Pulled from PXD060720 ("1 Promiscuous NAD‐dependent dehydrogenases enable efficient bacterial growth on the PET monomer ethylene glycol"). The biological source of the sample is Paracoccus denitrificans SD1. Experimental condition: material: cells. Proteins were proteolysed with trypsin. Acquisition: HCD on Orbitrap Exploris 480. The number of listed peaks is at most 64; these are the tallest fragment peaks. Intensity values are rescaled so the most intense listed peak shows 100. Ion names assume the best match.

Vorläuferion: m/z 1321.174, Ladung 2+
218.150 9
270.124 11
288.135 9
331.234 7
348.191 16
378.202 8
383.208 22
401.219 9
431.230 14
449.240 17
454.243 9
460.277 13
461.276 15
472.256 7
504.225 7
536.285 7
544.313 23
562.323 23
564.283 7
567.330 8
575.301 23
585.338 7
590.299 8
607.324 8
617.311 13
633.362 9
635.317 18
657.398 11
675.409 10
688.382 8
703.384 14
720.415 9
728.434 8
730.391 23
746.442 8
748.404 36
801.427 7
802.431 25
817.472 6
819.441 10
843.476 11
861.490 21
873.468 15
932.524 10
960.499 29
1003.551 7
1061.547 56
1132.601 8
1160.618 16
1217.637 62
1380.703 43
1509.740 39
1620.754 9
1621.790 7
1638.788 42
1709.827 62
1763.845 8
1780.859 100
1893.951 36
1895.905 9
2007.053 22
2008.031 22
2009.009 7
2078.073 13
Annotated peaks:
m/z 218.150: y2 +AK
m/z 331.234: y3 +L
m/z 460.277: y4 +E
m/z 575.301: y5 +D
m/z 688.382: y6 +I
m/z 802.431: y7 +N
m/z 873.468: y8 +A
m/z 960.499: y9 +S
m/z 1061.547: y10 +T
m/z 1160.618: y11 +V
m/z 1217.637: y12 +G
m/z 1380.703: y13 +Y
m/z 1509.740: y14 +E
m/z 1638.788: y15 +E
m/z 1709.827: y16 +A
m/z 1780.859: y17 +A
m/z 1893.951: y18 +I
m/z 2078.073: y20 +AL
m/z 288.135: b2 +WT
m/z 401.219: b3 +L
m/z 564.283: b4 +Y
m/z 635.317: b5 +A
m/z 748.404: b6 +L
m/z 861.490: b7 +I
m/z 932.524: b8 +A
m/z 1003.551: b9 +A
m/z 1132.601: b10 +E
m/z 1763.845: y17-NH3
m/z 270.124: b2-H2O
m/z 383.208: b3-H2O
m/z 617.311: b5-H2O
m/z 730.391: b6-H2O
m/z 843.476: b7-H2O
m/z 536.285: a4
m/z 607.324: a5
m/z 348.191: int LYA
m/z 378.202: int TLY
m/z 449.240: int TLYA
m/z 461.276: int LYAL
Call: WTLYALIAAEEYGVTSANIDELAK - 98%
Modifications: none
Elemental formula: C121H185N27O39
Intensity explained: 76%
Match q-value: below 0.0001
Source protein: L-aspartate-binding protein / L-glutamate-binding protein / L-glutamine-binding protein / L-asparagine-binding protein (Pden_0793, A1B061)
Protein positions: 244-267
Neutral mass: 2640.333 Da
Order taken from the database: W1-T2, A23-K24